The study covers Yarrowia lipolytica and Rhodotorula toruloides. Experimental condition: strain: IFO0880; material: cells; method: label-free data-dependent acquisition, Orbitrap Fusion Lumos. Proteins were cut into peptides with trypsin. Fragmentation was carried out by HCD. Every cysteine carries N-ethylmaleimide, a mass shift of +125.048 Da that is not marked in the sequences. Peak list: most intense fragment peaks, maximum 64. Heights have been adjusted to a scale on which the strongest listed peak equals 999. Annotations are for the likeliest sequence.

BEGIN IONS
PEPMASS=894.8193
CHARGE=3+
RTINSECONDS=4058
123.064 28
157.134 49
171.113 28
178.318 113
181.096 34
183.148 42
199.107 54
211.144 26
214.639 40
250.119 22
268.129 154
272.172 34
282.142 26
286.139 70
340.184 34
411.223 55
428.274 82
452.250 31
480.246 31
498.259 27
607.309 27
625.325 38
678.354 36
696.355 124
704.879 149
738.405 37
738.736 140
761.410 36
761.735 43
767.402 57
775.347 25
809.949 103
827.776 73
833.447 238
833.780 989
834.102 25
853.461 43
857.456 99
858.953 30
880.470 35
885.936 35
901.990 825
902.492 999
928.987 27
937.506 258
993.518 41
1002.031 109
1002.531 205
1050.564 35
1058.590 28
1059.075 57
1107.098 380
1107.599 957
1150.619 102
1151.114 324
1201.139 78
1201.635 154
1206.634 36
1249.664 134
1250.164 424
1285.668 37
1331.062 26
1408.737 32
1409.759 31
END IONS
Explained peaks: a2 (157.134); y3²⁺ (214.639); internal-PTS-H2O (268.129); y2 (272.172); internal-PSP (282.142); internal-PTS (286.139); internal-PIE (340.184); internal-PIEA (411.223); y3 (428.274); b5-H2O (452.250); internal-PPSPT (480.246); y13²⁺ (704.879); y15²⁺ (809.949); y24³⁺ (833.447); y16²⁺ (853.461); b9 (880.470); y17²⁺ (901.990); y17²⁺ M+1 (902.492); y18-NH3²⁺ (928.987); y18²⁺ (937.506); y19-NH3²⁺ (993.518); y19²⁺ (1002.031); y19²⁺ M+1 (1002.531); y21²⁺ (1107.098); y21²⁺ M+1 (1107.599); y22²⁺ (1150.619); y23²⁺ (1201.139); y23²⁺ M+1 (1201.635); y24²⁺ (1249.664); y13 (1408.737)
Peptide: LAPTSPIEAPSPLPPSPTISSVDRPR [near certain]
Chemical formula: C119H196N32O38
Calculated monoisotopic mass: 2681.4388 Da
Bond coverage: 12 of 25
Observed mass: 2681.436 Da